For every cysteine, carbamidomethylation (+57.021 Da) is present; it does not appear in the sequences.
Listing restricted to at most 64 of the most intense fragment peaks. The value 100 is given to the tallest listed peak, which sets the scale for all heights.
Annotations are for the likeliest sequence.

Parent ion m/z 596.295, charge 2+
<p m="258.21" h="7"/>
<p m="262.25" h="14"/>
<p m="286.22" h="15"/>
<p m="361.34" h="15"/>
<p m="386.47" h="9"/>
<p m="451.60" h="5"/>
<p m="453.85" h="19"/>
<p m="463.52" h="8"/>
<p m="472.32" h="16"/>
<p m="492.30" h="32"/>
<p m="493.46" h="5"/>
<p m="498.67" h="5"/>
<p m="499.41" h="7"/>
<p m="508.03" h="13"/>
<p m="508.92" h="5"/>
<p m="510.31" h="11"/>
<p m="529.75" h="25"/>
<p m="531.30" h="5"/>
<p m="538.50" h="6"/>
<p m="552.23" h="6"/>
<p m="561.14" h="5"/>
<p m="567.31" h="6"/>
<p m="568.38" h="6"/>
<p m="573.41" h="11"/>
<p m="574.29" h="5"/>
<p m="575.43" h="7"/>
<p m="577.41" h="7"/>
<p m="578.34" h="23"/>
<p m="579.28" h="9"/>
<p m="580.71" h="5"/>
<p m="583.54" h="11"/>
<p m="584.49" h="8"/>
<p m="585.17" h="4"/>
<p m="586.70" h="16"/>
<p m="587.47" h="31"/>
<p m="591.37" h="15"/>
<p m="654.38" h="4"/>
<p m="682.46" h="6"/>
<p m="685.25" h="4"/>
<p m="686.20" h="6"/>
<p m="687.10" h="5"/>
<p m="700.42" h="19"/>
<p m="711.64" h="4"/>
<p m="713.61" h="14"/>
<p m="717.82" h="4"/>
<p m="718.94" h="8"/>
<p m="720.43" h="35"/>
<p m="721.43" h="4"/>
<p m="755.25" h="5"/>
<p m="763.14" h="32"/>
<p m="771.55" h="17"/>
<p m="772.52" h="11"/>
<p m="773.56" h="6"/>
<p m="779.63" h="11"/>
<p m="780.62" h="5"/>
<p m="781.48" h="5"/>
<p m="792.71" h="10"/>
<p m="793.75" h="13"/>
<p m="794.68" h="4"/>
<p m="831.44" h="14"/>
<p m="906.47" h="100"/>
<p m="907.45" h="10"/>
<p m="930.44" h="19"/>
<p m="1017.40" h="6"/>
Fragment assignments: 258.21 = a3; 262.25 = y2; 286.22 = b3; 361.34 = y3; 453.85 = y7++; 472.32 = b4; 492.30 = y4; 493.46 = y4 isotope; 510.31 = y8++; 573.41 = y5-H2O; 587.47 = precursor-H2O++; 591.37 = y5; 682.46 = b6-H2O; 700.42 = b6; 720.43 = y6; 721.43 = y6 isotope; 831.44 = b7; 906.47 = y7; 907.45 = y7 isotope; 930.44 = b8; 1017.40 = b9
ID: DGIWEVMVSR - 99%
Mods: none | Monoisotopic mass: 1190.5754 Da | Precursor neutral mass: 1190.575 Da | Order taken from the database: D1-G2

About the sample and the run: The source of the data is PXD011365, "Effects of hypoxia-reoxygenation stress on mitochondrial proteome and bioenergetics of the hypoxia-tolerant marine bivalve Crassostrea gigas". Sample source (organism): Magallana gigas. The sample: material: gill mitochondria; extract: phosphoprotein-enriched mitochondrial proteins. Digest: trypsin. The fragment scans are low resolution (about ±0.5 m/z).